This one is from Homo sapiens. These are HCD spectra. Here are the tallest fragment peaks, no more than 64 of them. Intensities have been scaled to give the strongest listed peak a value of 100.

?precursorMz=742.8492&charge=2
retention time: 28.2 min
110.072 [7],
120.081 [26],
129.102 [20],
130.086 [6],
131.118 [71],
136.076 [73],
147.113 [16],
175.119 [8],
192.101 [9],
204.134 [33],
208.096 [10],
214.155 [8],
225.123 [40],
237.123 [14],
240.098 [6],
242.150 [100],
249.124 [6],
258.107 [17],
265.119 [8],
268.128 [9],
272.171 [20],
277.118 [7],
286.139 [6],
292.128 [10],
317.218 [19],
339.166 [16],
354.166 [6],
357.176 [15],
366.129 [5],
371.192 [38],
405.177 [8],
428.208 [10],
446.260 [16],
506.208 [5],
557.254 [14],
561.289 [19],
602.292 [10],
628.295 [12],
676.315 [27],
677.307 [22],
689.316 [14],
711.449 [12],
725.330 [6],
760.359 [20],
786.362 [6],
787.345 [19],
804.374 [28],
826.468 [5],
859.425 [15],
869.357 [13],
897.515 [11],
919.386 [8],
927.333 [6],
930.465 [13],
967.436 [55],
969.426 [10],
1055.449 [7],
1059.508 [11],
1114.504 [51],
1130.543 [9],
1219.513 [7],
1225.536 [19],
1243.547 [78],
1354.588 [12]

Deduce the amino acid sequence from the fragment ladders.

The 2+ precursor at m/z 742.8492 corresponds to a neutral mass of 1483.684 Da.

Beginning at water plus a proton (19.018), read the y ions from the C-terminus:
y1 147.113: +128.095 = K
y2 204.134: +57.021 = G
y3 317.218: +113.084 = L/I
y4 446.260: +129.042 = E
y5 561.289: +115.029 = D
y6 676.315: +115.026 = D
y7 804.374: +128.059 = Q
y8 967.436: +163.062 = Y
y9 1114.504: +147.068 = F
y10 1243.547: +129.043 = E
How far from the last y ion to MH+? 241.14 = a gap, perhaps L/I + Q

b-ion series, N-terminus onward, starting at 1.007 (a proton):
b2 242.150: +241.143 = a gap, perhaps L/I + Q
b3 371.192: +129.042 = E

Result: [241.143 Da]EFYQDDELGK, incomplete where a mass is shown. Any L could be I.

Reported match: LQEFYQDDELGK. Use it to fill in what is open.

The gap of 241.143 is LQ, calculated 241.143.
Whole peptide: calculated 1483.683 Da, measured 1483.684.

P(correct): 99%
Peak identities:
| m/z | ion |
|---|---|
| 242.150 | b2 |
| 1243.547 | y10 |
| 136.076 | imm(Y) |
| 967.436 | y8 |
| 1114.504 | y9 |
| 225.123 | b2-NH3 |
| 371.192 | b3 |
| 204.134 | y2 |
| 804.374 | y7 |
| 676.315 | y6 |
| 120.081 | imm(F) |
| 677.307 | y11-H2O(2+) |
| 129.102 | y1-H2O |
| 561.289 | y5 |
| 787.345 | y7-NH3 |
| 317.218 | y3 |
| 1225.536 | y10-H2O |
| 258.107 | int QE |
| 147.113 | y1 |
| 446.260 | y4 |
| 1354.588 | y11-NH3 |
| 292.128 | int YQ |
| 214.155 | a2 |
| 405.177 | int QEF |
| 277.118 | int EF |
| 240.098 | int QE-H2O |
| 130.086 | y1-NH3 |
| 786.362 | y7-H2O |
| 354.166 | b3-NH3 |
| 249.124 | int EF-CO |